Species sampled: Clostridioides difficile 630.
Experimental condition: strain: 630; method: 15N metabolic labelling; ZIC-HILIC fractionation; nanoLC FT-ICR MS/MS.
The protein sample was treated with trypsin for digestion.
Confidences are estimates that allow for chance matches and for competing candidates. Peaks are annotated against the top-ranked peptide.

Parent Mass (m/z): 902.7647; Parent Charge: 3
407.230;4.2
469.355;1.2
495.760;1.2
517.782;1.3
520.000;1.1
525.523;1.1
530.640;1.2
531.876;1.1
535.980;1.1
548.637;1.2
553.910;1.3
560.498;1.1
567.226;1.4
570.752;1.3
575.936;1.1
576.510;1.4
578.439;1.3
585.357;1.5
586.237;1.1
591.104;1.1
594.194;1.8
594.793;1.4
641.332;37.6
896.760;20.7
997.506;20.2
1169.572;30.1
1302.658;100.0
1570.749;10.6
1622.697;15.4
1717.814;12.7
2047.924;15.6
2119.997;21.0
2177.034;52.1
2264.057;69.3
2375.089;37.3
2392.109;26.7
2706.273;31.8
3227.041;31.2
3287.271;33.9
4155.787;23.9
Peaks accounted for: 407.230 [y3], 641.332 [y5], 997.506 [y9], 1302.658 [y12], 1570.749 [y14], 2119.997 [y19], 2177.034 [y20], 2264.057 [y21], 594.793 [y11-NH3^2], 2375.089 [y22-H2O], 2047.924 [b20-H2O], 896.760 [p-H2O^3], 2706.273 [p]
Hits:
1) EAIESGGYETVHMPAHVAADSFPYK - very likely, 90%
Calculated mass: 2705.2432 Da; Precursor error: +10.7 ppm; Share of listed intensity explained: 68%; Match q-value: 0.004; Source protein: Putative glutamine amidotransferase domain-containing protein (CD630_03040, Q18D46); Position in protein: 38-62; Protein's organism: Clostridioides difficile; Order taken from the database: E1-E4, G7-V11, H12-M13, P14-H16, V17-D20, S21-F22, P23-K25